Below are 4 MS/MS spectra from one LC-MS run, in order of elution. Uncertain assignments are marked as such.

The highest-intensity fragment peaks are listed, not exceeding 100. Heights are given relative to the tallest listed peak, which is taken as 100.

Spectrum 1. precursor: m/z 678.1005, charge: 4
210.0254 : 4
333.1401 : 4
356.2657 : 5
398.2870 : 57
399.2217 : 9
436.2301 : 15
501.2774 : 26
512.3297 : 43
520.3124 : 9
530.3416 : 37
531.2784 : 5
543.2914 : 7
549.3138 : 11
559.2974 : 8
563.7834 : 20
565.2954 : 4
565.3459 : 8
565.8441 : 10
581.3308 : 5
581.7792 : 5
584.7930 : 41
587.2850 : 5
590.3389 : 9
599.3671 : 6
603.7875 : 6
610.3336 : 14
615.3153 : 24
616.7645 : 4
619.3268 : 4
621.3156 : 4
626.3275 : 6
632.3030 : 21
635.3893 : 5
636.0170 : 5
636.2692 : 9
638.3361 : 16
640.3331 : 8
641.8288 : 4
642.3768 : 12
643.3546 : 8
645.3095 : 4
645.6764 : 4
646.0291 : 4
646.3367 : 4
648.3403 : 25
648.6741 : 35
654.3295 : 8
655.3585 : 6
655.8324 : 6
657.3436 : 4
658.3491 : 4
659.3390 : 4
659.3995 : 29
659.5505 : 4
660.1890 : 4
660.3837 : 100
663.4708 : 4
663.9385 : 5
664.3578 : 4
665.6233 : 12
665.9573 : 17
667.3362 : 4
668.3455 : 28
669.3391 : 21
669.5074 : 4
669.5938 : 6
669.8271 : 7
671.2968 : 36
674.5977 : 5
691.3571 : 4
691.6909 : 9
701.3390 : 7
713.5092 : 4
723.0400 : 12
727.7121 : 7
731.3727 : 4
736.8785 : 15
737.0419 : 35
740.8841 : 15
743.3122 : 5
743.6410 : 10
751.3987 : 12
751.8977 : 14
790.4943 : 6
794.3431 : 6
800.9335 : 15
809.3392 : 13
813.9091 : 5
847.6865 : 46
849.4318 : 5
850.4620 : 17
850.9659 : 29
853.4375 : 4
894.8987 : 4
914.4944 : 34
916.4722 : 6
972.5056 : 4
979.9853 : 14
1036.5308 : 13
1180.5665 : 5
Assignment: SAVREERKASDGSVPGFGQLHPRTQ [90%]
Modifications: none; Chemical formula: C114H185N39O38; Bonds covered: 7 of 24; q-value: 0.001; From protein: Protoporphyrinogen oxidase (Ppx1, Q9T0P9)
Matched peaks: 737.0419 -> b21+++, 501.2774 -> y4, 615.3153 -> b11++, 638.3361 -> y5, 740.8841 -> y14++, 736.8785 -> b14++, 979.9853 -> b19++, 1036.5308 -> b20++, 723.0400 -> y20+++, 691.6909 -> b20+++ 13C, 654.3295 -> b6-H2O, 543.2914 -> b5, 813.9091 -> b16++, 619.3268 -> y11++, 621.3156 -> y5-NH3, 691.3571 -> b20+++

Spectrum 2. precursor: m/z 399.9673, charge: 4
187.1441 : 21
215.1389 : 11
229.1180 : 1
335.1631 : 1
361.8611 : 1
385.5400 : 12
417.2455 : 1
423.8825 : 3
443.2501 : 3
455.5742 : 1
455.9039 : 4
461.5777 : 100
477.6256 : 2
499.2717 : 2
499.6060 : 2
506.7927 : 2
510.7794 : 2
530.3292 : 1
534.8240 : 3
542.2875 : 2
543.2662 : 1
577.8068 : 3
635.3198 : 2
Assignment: TIIDAPGHRDFIKN [90%]
Modifications: none; Chemical formula: C71H113N21O21; Bonds covered: 5 of 13; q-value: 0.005
Matched peaks: 461.5777 -> y12+++, 187.1441 -> a2, 385.5400 -> y10+++, 215.1389 -> b2, 423.8825 -> y11+++, 577.8068 -> y10++, 443.2501 -> b4, 635.3198 -> y11++, 542.2875 -> y9++, 499.6060 -> y13+++ 13C, 499.2717 -> y13+++, 361.8611 -> y9+++, 229.1180 -> internal ID

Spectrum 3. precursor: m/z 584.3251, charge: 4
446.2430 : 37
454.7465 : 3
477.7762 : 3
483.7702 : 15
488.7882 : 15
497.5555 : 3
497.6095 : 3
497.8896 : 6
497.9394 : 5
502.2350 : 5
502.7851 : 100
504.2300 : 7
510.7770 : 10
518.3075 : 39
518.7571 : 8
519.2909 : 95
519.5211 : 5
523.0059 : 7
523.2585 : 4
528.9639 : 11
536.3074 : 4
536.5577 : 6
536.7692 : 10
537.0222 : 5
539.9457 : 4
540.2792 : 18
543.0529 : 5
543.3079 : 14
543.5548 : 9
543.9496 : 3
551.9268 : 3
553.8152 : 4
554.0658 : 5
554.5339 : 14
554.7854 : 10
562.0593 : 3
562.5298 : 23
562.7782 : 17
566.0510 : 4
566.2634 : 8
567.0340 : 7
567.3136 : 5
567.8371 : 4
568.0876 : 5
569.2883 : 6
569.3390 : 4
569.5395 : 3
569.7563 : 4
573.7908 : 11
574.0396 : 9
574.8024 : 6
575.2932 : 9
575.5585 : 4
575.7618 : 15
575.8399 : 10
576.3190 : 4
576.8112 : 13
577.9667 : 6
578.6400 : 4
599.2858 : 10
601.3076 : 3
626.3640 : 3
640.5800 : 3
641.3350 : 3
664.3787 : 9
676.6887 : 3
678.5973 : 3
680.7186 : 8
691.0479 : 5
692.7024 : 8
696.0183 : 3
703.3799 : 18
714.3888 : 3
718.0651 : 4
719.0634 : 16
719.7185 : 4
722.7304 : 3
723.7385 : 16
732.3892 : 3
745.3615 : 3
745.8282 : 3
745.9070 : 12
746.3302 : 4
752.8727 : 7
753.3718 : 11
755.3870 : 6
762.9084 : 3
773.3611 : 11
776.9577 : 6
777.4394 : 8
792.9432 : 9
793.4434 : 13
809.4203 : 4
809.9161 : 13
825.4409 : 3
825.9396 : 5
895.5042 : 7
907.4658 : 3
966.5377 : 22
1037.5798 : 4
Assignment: not identified

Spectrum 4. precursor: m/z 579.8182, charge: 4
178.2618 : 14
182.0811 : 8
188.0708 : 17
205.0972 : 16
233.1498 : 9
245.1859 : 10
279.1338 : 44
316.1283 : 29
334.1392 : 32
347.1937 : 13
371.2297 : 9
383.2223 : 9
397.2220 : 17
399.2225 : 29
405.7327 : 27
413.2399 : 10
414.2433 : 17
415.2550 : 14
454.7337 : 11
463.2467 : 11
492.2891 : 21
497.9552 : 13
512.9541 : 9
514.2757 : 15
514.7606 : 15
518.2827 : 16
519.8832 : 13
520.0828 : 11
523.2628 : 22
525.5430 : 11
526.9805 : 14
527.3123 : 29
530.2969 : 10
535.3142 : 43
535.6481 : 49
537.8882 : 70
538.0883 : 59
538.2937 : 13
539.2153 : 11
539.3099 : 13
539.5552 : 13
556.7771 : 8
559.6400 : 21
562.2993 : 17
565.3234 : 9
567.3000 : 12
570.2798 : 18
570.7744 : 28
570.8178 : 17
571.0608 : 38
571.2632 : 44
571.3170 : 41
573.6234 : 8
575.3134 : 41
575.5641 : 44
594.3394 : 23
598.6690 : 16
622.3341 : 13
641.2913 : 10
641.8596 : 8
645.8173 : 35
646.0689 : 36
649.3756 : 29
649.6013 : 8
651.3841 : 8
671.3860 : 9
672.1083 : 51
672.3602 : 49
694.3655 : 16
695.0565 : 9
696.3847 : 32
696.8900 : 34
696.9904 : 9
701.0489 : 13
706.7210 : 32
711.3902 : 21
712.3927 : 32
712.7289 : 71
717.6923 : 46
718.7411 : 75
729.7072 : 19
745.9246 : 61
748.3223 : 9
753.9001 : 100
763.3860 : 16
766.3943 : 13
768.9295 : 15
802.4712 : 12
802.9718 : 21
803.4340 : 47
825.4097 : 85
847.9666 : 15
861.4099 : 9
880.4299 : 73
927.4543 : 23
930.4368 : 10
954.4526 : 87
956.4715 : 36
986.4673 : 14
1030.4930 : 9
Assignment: RAIANGQVDGFPPKDVLRTVY [80%]; or anything else [20%]
Matched peaks: 753.9001 -> y13++, 712.7289 -> b20+++ 13C, 803.4340 -> y14++, 575.5641 -> prec-NH3++++, 575.3134 -> prec-H2O++++, 696.8900 -> y12++ 13C, 696.3847 -> y12++, 712.3927 -> b20+++, 405.7327 -> b8++, 594.3394 -> y10++, 711.3902 -> b7, 397.2220 -> b8-NH3++, 694.3655 -> b7-NH3, 538.2937 -> y4, 347.1937 -> b7-H2O++, 454.7337 -> b9-NH3++, 463.2467 -> b9++, 565.3234 -> b6-H2O, 556.7771 -> b11-NH3++, 651.3841 -> y5, 182.0811 -> y1

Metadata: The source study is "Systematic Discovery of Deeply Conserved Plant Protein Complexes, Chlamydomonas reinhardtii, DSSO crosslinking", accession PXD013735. Source species: Chlamydomonas reinhardtii. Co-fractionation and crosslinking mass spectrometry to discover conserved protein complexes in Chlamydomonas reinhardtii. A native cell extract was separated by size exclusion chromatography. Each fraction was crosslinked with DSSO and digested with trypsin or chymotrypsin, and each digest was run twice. Conditions of this sample: run type: fraction series; strain: UTEX 90; material: whole-cell native extract; treatment: DSSO crosslinking (0.5 mM, 1 hour); extract: size exclusion chromatography fraction of native extract; fraction: SEC fraction 15. The digesting enzyme was chymotrypsin. Spectra were acquired by CID fragmentation; the instrument was Orbitrap Fusion Lumos.